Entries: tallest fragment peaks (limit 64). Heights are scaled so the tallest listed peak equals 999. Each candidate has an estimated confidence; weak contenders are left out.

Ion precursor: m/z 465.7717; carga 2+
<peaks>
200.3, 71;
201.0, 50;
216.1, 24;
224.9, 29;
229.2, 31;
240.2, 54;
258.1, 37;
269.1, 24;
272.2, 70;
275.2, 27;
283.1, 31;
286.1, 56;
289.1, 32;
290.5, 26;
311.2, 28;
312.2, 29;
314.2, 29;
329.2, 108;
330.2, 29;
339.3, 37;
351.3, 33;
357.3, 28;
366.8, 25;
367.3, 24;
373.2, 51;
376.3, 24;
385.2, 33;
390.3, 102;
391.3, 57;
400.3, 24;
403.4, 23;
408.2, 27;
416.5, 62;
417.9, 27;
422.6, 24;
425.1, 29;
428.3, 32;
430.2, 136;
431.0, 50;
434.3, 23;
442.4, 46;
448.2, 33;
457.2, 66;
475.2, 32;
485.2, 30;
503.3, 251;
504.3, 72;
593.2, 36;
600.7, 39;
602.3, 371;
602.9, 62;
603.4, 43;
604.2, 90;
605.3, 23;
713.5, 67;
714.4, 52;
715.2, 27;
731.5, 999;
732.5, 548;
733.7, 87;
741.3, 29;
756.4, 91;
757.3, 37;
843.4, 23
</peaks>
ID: AKEVITNR (confident)
Modifications: none
Formula: C39H71N13O13
Monoisotopic mass: 929.5294 Da
Intensity explained: 62%
Backbone bonds with an ion: 7 of 7
Labelled peaks: 272.2 = y(2)-NH3 | 289.1 = y(2) | 311.2 = b(3)-H2O | 312.2 = b(3)-NH3 | 329.2 = b(3) | 390.3 = y(3) | 428.3 = b(4) | 430.2 = y(7)(2+) | 503.3 = y(4) | 504.3 = y(4) isotope | 602.3 = y(5) | 713.5 = y(6)-H2O | 731.5 = y(6) | 732.5 = y(6) isotope | 756.4 = b(7) | 757.3 = b(7) isotope

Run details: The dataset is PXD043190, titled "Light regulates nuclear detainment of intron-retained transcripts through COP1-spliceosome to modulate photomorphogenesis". The sample originates from Arabidopsis thaliana. The study asks how light and the E3 ligase COP1 control intron retention and nuclear detainment of intron-retained transcripts through the spliceosome during Arabidopsis seedling photomorphogenesis. For this proteomics part, tagged dominant cop1-6 suppressor proteins (DCS1–DCS6) were immunoprecipitated from overexpression lines, and co-purified proteins were identified to define the DCS interactomes and their links to the spliceosome. Experimental condition: genotype: DCS6 overexpression (YFP tag); treatment: immunoprecipitation bait DCS6 (YFP tag). Digestion: trypsin. The mass spectrometer used was Orbitrap Fusion, with HCD as the fragmentation method. Fragment tolerance: 0.5 m/z.